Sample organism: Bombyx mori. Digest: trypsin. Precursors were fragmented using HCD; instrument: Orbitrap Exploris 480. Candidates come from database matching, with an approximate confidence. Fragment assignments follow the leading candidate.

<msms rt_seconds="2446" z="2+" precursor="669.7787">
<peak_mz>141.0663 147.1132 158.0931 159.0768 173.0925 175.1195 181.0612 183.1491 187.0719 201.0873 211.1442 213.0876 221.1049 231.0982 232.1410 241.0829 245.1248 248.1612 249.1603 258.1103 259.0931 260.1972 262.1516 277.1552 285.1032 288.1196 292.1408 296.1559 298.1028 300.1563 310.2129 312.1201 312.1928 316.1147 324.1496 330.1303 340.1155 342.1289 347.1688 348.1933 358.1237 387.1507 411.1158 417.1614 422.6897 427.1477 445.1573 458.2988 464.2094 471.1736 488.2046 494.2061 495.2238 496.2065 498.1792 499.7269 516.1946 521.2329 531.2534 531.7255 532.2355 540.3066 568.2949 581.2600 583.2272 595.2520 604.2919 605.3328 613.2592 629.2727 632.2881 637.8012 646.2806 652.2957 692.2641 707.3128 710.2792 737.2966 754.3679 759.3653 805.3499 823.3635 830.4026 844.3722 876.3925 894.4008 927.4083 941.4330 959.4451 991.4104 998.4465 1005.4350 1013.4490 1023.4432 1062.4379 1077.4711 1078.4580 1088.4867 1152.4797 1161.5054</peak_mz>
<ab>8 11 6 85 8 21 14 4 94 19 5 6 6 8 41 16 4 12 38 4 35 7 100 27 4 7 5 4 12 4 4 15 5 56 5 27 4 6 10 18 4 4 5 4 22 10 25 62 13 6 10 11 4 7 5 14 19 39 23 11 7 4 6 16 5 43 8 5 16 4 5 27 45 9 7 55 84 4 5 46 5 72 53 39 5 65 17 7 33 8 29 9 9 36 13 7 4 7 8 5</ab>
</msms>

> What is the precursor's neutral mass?
Evaluating 2 × (m/z − 1.00728) gives 1337.543 Da.

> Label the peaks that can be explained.
175.12 → y1+
232.14 → y2+
347.17 → y3+
494.21 → y4+
595.25 → y5+
710.28 → y6+
823.36 → y7+
894.40 → y8+
1023.44 → y9+
1152.48 → y10+
187.07 → b2+
316.11 → b3+
445.16 → b4+
516.19 → b5+
158.09 → y1-NH3+
531.25 → y5-CH4SO+
646.28 → y6-CH4SO+
692.26 → y6-H2O+
759.37 → y7-CH4SO+
805.35 → y7-H2O+
830.40 → y8-CH4SO+
876.39 → y8-H2O+
959.45 → y9-CH4SO+
1005.44 → y9-H2O+
1088.49 → y10-CH4SO+
298.10 → b3-H2O+
427.15 → b4-H2O+
498.18 → b5-H2O+
159.08 → a2+
288.12 → a3+
417.16 → a4+
300.16 → ALD internal
312.12 → AEE-H2O internal
330.13 → AEE internal

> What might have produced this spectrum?
DAEEALDTM[Oxidation]DGR
Estimated probability: 99%
Further peaks fit a co-eluting peptide: IYAM[Oxidation]HWGSDSR (2+), giving y2+ 262.15, b2+ 277.16, b3+ 348.19, y4+ 464.21, y5+ 521.23, b5+ 632.29, y6+ 707.31, y7+ 844.37, y8+ 991.41, y9+ 1062.44